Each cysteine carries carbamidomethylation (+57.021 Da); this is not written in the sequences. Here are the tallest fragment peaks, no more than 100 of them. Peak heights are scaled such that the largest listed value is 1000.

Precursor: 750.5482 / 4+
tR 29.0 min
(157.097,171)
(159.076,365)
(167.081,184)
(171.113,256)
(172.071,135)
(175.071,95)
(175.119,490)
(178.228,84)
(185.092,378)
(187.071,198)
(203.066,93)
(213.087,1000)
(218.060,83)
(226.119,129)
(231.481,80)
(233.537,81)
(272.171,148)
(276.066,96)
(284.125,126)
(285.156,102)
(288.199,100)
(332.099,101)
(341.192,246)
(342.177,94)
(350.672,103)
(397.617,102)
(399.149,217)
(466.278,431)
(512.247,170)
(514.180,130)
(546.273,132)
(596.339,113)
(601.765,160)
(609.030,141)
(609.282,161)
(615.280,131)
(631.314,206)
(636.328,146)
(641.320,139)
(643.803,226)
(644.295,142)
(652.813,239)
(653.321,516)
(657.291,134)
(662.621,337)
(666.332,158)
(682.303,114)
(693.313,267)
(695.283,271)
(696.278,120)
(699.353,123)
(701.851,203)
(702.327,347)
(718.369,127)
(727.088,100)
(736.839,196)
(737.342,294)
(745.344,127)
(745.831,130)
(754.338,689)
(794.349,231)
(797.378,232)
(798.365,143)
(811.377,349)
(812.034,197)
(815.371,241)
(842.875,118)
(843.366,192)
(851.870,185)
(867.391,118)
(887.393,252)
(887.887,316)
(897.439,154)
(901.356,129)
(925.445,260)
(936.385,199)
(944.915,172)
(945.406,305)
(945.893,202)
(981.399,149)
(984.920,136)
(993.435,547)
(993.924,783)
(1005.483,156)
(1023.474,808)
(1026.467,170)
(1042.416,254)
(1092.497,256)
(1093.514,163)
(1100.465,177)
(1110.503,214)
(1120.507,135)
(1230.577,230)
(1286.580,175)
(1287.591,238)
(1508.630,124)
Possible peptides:
  GLNGCDSPDPDADDSVGHS(ph)PESEDKYR 95%
Modifications: phosphorylation on S19
Matched intensity: 31%
Bonds covered: 9 of 26
From protein: Myocyte-specific enhancer factor 2C (Mef2c, Q8CFN5)
Protein positions: 92-118
Matched peaks:
y_8 1023.474
y_18-H3PO4++ 993.435
y_1 175.119
y_3 466.278
y_13-H3PO4++ 13C 737.342
y_18+++ 695.283
y_5-NH3 693.313
b_2 171.113
y_9-H3PO4 1092.497
y_18++ 1042.416
y_16-H3PO4++ 887.393
y_11-H3PO4 13C 1287.591
y_6 797.378
y_14-H3PO4++ 794.349
int DPDA 399.149
y_16++ 936.385
y_13-H3PO4++ 736.839
y_15-H3PO4++ 851.870
y_11-H3PO4 1286.580
y_8++ 512.247
y_10-H3PO4++ 615.280
int PDADD 514.180
int PDA 284.125
b_3 285.156
b_4 342.177

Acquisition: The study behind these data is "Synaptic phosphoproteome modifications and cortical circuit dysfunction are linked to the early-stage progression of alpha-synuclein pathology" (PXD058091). Sample from Mus musculus. Enzyme: trypsin. Fragmentation by HCD; spectra measured on Orbitrap Fusion Lumos.